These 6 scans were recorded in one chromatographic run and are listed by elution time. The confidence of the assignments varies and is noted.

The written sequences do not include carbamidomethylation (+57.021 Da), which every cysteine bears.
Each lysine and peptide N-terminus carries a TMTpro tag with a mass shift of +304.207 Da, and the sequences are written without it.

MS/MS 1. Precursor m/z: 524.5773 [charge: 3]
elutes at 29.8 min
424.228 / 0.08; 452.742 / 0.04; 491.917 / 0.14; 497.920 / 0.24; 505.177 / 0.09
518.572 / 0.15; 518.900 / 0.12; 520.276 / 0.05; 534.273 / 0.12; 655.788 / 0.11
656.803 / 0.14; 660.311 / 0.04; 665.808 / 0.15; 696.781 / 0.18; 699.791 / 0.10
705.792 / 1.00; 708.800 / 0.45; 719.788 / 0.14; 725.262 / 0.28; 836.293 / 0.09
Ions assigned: y(3) at 505.177 | y(5) at 725.262 | b(4)²⁺ at 424.228 | b(5)²⁺ at 452.742 | b(6)²⁺ at 534.273 | b(7)²⁺ at 655.788 | y(6)-H2O at 836.293 | p-H3PO4³⁺ at 491.917 | p-H2O³⁺ at 518.572 | p-NH3³⁺ at 518.900
Rank 1: RQEEGYY[Phospho]SR [very strong, 98%]
PTMs: phosphorylation on Y7; Source protein: Afadin (AFDN, P55196)

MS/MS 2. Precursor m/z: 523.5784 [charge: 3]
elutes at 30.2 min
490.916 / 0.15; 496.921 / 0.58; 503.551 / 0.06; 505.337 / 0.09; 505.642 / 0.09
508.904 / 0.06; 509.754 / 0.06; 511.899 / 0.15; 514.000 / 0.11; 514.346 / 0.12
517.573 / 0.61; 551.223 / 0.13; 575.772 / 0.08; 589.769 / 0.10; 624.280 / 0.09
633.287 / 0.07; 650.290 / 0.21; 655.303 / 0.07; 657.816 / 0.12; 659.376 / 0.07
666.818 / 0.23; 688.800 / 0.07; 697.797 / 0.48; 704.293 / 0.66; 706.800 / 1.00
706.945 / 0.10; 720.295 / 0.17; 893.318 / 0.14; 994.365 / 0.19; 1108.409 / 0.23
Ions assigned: y(4) at 551.223 | y(5) at 650.290 | y(6) at 893.318 | y(7) at 994.365 | y(8) at 1108.409 | b(5)²⁺ at 509.754 | b(6)²⁺ at 589.769 | b(7)²⁺ at 633.287 | b(3)-NH3 at 659.376 | b(7)-H2O²⁺ at 624.280 | b(8)-H2O²⁺ at 688.800 | p-H3PO4³⁺ at 490.916 | p-H2O³⁺ at 517.573
Rank 1: RNTY[Phospho]VCSER [very strong, 99%]
PTMs: phosphorylation on Y4; Source protein: MAP/microtubule affinity-regulating kinase 3 (MARK3, P27448)

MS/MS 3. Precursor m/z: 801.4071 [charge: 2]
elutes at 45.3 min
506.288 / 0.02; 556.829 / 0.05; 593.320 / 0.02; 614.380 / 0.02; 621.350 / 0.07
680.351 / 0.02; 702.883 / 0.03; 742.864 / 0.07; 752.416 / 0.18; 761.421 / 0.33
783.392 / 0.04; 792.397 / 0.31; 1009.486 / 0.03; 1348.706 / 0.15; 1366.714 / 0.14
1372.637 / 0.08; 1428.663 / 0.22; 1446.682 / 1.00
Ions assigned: y(5) at 1009.486 | b(2) at 506.288 | b(3) at 593.320 | b(4) at 680.351 | b(5)²⁺ at 556.829 | b(6)²⁺ at 621.350 | b(7)²⁺ at 742.864 | p-H3PO4²⁺ at 752.416 | p-H2O²⁺ at 792.397
Rank 1: SNSSKEY[Phospho]V [very strong, 99%]
PTMs: phosphorylation on Y7; Source protein: Claudin-7 (CLDN7, O95471)

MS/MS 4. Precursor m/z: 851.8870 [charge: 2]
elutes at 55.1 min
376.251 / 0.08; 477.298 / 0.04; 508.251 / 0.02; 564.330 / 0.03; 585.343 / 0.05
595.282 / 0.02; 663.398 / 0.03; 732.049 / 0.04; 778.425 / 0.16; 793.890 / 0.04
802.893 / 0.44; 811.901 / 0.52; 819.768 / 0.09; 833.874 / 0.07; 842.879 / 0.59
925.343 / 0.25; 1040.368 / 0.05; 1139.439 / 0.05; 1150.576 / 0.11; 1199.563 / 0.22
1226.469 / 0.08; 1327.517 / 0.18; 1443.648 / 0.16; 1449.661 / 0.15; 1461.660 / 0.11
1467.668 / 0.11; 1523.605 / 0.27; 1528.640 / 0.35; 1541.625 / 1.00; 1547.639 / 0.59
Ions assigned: y(4) at 508.251 | y(5) at 595.282 | y(7) at 925.343 | y(8) at 1040.368 | y(9) at 1139.439 | y(10) at 1226.469 | y(11) at 1327.517 | b(1) at 376.251 | b(2) at 477.298 | b(3) at 564.330 | b(4) at 663.398 | b(5) at 778.425 | b(11) at 1528.640 | p-H3PO4²⁺ at 802.893 | p-H2O²⁺ at 842.879
Rank 1: ATSVDY[Phospho]SSFADR [very strong, 99%]
PTMs: phosphorylation on Y6; Source protein: Isoform 2 of C2 domain-containing protein 5 (C2CD5, Q86YS7-2)

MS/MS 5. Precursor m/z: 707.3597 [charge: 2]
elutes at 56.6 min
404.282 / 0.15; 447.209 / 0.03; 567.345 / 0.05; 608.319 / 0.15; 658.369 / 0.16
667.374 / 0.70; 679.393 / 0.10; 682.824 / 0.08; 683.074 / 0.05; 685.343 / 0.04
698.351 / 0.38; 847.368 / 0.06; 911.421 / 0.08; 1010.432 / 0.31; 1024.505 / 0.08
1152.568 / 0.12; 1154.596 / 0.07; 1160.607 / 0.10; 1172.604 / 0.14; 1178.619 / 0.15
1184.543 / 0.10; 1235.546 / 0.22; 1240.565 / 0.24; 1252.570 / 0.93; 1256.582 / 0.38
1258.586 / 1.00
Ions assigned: y(6) at 847.368 | y(7) at 1010.432 | b(1) at 404.282 | b(2) at 567.345 | b(4) at 911.421 | b(5) at 1024.505 | b(6) at 1152.568 | p-H3PO4²⁺ at 658.369 | p-H2O²⁺ at 698.351
Rank 1: VYTY[Phospho]IQSR [very strong, 98%]
PTMs: phosphorylation on Y4

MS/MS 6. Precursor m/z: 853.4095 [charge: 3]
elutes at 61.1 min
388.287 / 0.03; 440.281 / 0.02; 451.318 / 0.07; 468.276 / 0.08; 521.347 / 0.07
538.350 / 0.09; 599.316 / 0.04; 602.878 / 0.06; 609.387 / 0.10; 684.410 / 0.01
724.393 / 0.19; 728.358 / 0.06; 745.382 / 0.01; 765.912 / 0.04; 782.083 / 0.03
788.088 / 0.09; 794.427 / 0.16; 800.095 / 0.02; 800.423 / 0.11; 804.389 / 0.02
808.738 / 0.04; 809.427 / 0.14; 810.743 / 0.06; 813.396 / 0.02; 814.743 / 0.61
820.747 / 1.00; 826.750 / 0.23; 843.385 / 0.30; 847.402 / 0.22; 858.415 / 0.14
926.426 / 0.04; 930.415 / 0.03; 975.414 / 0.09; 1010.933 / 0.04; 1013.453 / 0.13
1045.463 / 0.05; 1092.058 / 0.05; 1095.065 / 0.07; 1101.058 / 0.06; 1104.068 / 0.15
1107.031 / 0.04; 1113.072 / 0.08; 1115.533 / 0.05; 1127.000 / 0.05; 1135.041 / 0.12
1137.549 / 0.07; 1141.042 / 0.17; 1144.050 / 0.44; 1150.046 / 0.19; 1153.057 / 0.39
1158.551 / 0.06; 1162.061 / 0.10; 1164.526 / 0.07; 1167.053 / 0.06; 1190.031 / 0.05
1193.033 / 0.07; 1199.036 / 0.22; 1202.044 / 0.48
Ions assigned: y(1) at 451.318 | y(2) at 538.350 | y(3) at 609.387 | y(4)²⁺ at 521.347 | y(5)²⁺ at 602.878 | y(6)²⁺ at 724.393 | y(8)²⁺ at 858.415 | b(1) at 468.276 | b(2) at 599.316 | b(3) at 728.358 | b(4) at 843.385 | b(5) at 930.415 | b(9)²⁺ at 975.414 | b(10)²⁺ at 1010.933 | y(7)-H3PO4²⁺ at 765.912 | y(8)-H3PO4²⁺ at 809.427 | b(6)-H3PO4 at 1013.453 | b(9)-H3PO4²⁺ at 926.426 | a(1) at 440.281 | p-H3PO4³⁺ at 820.747 | p-H2O³⁺ at 847.402
Rank 1: YMEDST[Phospho]Y[Phospho]YKASK [moderate, 65%]; else YMEDST[Phospho]YY[Phospho]KASK [very weak, 30%]
Source protein: Focal adhesion kinase 1 (PTK2, Q05397)

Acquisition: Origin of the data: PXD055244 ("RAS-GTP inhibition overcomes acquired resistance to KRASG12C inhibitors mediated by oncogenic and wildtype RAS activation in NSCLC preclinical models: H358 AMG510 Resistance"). Taxon: Homo sapiens. The study examines how non-small cell lung cancer cells acquire resistance to the KRAS G12C inhibitor AMG510 (sotorasib). Parental and AMG510-resistant H358 cells, each untreated or treated with AMG510 in triplicate, were multiplexed with TMT. They were profiled for protein expression, global phosphorylation (IMAC) and tyrosine phosphorylation. Conditions of this sample: strain: NCI-H358; material: cells; mixed: parental and AMG510-resistant cells, untreated or AMG510-treated, 3 replicates each. Peptides were produced with trypsin as the protease. Recorded on Q Exactive.